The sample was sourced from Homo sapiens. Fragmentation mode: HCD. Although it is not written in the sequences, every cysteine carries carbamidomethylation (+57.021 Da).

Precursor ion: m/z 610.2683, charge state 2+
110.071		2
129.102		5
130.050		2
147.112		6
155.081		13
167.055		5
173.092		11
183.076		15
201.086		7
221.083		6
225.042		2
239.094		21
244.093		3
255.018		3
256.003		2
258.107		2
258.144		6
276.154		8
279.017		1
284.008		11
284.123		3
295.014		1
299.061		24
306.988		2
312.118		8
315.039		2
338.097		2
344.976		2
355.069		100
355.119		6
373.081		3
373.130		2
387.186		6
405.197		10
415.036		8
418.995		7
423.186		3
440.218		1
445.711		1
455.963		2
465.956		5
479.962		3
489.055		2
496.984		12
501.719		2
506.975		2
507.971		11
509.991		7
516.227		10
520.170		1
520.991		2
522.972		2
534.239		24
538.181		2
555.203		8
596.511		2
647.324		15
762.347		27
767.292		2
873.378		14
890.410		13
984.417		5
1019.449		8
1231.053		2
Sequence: EAEQDIEEEK (confident)
Intensity explained: 41% | Observed mass: 1218.522 Da | Order taken from the database: E1-A2
Peak assignments: 129.10 y1-H2O | 147.11 y1 | 173.09 a2 | 183.08 b2-H2O | 201.09 b2 | 258.14 y2-H2O | 276.15 y2 | 312.12 b3-H2O | 387.19 y3-H2O | 405.20 y3 | 445.71 y7(2+) | 501.72 y8-NH3(2+) | 516.23 y4-H2O | 534.24 y4 | 555.20 b5-H2O | 647.32 y5 | 762.35 y6 | 873.38 y7-NH3 | 890.41 y7 | 1019.45 y8